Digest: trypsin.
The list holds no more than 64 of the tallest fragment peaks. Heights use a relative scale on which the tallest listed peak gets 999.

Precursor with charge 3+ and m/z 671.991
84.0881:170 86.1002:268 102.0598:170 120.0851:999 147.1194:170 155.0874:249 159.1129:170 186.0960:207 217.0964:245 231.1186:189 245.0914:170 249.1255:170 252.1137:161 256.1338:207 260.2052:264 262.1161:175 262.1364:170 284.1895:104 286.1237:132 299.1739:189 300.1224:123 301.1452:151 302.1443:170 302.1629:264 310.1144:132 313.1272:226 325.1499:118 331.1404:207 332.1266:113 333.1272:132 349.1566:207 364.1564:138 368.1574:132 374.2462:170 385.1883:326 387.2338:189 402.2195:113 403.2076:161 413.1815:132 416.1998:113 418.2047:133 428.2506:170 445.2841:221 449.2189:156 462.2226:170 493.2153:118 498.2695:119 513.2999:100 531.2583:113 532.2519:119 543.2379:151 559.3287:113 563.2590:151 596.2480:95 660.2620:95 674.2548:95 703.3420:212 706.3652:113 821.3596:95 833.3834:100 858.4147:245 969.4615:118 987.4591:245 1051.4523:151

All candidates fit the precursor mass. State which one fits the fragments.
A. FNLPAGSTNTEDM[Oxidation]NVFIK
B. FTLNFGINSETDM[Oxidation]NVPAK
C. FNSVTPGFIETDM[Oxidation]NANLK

C

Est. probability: 99%
Labelled peaks:
  86.10 Imm-L/I
  120.09 a1
  147.12 y1
  245.09 b2-17
  256.13 int. TPG
  260.21 y2
  262.12 b2
  299.17 int. ANL
  331.14 b3-18
  332.13 b3-17
  333.13 int. M[Oxidation]NA
  349.16 b3
  374.25 y3
  403.21 int. TPGF
  428.25 y4-17
  445.28 y4
  531.26 b5-18
  532.25 b5-17
  559.33 y5
  703.34 b7
  706.37 y6
  821.36 y7
  833.38 y15(2+)
  1051.45 y9